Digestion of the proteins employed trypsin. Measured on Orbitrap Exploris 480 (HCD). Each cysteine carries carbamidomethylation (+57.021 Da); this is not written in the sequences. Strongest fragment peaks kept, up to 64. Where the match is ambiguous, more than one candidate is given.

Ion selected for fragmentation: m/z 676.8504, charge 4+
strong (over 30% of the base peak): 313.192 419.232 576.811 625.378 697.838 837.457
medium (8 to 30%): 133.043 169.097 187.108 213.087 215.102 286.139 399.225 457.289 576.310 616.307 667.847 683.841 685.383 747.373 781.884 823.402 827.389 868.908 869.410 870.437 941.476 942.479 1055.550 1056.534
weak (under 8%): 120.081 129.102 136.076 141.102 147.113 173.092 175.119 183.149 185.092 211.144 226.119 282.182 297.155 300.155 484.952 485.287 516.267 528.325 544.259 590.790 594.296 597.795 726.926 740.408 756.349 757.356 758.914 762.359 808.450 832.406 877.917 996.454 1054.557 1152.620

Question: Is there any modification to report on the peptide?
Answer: No, none to report.

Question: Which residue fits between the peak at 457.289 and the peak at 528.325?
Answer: For a gap of 71.036, the match is alanine (A), with residue mass 71.037.

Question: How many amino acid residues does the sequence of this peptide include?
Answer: The peptide has 25 residues.

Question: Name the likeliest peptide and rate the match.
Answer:
#1 VDALVTGHTHEAYVCTIPDPAGKPR	90%

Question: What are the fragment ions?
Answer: 837.46 = y8 | 625.38 = y6 | 313.19 = y6++ | 419.23 = y8++ | 697.84 = b13++ | 286.14 = b3 | 215.10 = b2 | 747.37 = b14++ | 869.41 = b16-H2O++ 13C | 616.31 = b12++ | 213.09 = int PD | 868.91 = b16-H2O++ | 169.10 = int PA | 399.23 = b4 | 187.11 = a2 | 457.29 = y4 | 827.39 = b15++ | 133.04 = immonium C(cam) | 183.15 = int IP-CO | 528.33 = y5 | 211.14 = int IP | 141.10 = int PA-CO | 136.08 = immonium Y | 740.41 = y7 | 226.12 = int PAG | 185.09 = int PD-CO | 175.12 = y1 | 597.80 = y11-NH3++ | 300.16 = int DAL | 877.92 = b16++ | 516.27 = b10++

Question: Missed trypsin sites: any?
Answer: No site was missed.

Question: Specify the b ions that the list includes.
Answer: b2, b3, b4, b10, b12, b13, b14, b15 and b16.

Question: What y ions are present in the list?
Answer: y1, y4, y5, y6, y7 and y8.

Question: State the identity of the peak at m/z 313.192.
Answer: The ion at m/z 313.192 is y6++, corresponding to the last 6 residues (PAGKPR), charge 2+.